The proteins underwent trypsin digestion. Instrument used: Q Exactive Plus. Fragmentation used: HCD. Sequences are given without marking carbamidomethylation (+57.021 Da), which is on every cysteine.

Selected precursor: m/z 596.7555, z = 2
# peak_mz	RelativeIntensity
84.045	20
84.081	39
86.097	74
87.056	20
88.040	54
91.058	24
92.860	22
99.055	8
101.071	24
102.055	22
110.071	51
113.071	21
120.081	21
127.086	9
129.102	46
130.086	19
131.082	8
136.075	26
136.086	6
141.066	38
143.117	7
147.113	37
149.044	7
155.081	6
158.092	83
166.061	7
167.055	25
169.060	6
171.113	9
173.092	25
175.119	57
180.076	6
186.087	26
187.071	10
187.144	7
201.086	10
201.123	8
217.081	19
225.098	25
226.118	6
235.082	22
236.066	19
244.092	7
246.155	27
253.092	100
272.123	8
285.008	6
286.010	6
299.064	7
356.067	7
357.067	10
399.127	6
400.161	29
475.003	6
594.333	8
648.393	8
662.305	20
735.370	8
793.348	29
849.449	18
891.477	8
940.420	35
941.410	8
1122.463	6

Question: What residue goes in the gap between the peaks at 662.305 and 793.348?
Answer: The spacing comes out at 131.043. That corresponds to methionine (M), residue mass 131.040.

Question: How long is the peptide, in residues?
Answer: 10 amino acid residues.

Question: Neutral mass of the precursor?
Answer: Result 1191.496 Da; calc: (m/z − 1.00728) × 2.

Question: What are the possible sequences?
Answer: DHFMSAEEAR
ID confidence: 99%
Alternative assignments: -

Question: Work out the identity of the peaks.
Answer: y1 at 175.119, y2 at 246.155, y6 at 662.305, y7 at 793.348, y8 at 940.420, b2 at 253.092, b3 at 400.161, y1-NH3 at 158.092, b2-H2O at 235.082, a1 at 88.040, a2 at 225.098, internal AE-CO at 173.092, internal AE at 201.086, Imm-E-H2O at 84.045, Imm-E at 102.055, Imm-H at 110.071, Imm-F at 120.081

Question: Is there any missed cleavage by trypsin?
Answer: The peptide contains none.